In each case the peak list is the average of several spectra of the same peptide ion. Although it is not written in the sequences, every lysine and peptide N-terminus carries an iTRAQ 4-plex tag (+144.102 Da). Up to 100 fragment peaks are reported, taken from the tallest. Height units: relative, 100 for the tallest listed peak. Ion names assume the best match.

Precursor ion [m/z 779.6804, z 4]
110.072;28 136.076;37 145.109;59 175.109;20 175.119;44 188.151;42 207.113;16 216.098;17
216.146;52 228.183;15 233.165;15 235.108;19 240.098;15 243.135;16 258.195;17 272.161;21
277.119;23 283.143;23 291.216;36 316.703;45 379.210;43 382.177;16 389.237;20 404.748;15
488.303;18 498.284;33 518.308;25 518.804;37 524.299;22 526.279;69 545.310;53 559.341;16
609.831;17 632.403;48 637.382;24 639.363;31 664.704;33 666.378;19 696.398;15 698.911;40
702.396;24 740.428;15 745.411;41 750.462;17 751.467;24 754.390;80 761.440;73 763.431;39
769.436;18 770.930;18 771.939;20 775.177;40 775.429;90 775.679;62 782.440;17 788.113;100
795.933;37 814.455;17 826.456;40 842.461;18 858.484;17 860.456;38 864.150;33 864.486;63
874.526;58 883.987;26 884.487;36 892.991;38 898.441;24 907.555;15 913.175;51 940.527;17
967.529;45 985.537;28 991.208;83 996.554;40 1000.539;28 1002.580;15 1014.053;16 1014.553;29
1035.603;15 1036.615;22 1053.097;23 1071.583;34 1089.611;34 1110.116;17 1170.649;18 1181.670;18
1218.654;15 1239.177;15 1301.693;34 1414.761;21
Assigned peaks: y(1)+ +R at 175.12; y(4)+ +ANK at 632.40; y(4)++ at 316.70; y(5)+ +E at 761.44; y(6)+ +L at 874.53; y(7)+ +Q at 1002.58; y(8)+ +S at 1089.61; y(8)++ at 545.31; y(9)+ +E at 1218.65; y(9)++ at 609.83; y(10)++ +L at 666.38; y(12)++ +GT at 745.41; y(13)++ +T at 795.93; y(14)++ +E at 860.46; y(15)++ +K at 996.55; y(15)+++ at 664.70; y(16)++ +L at 1053.10; y(16)+++ at 702.40; y(19)++ +GSL at 1181.67; y(19)+++ at 788.11; y(20)++ +D at 1239.18; y(20)+++ at 826.46; y(21)+++ +L at 864.15; y(22)+++ +F at 913.18; y(23)+++ +Y at 967.53; b(1)+ +A at 216.15; b(2)+ +Y at 379.21; b(3)+ +F at 526.28; b(4)+ +L at 639.36; b(5)+ +D at 754.39; b(7)+ +GS at 898.44; b(10)++ +LLK at 698.91; b(11)++ +E at 763.43; b(13)++ +TG at 842.46; b(14)++ +T at 892.99; b(16)++ +LE at 1014.05; b(14)-H2O++ at 883.99; b(15)-H2O++ at 940.53; a(1)+ at 188.15; a(3)+ at 498.28; precursor-H2O++++ at 775.18; precursor-NH3++++ at 775.43; int. SQ at 216.10; int. LE at 243.14; int. GTL at 272.16; imm(Y) at 136.08; intact tag at 145.11; precursor-NH3++++ 13C at 775.68; y(21)+++ 13C at 864.49; b(14)-H2O++ 13C at 884.49; b(16)++ 13C at 1014.55
Likeliest peptide: AYFLDGSLLKETGTLESQLEANKR
Confidence: 0.99
Alternative assignments: -
Theoretical neutral mass: 3114.6926 Da; Bonds covered: 20 of 23; Stretches of unproven order: G6-S7, A21-K23

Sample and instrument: The sample material stems from Plasmodium falciparum. Which fragmentation method? HCD.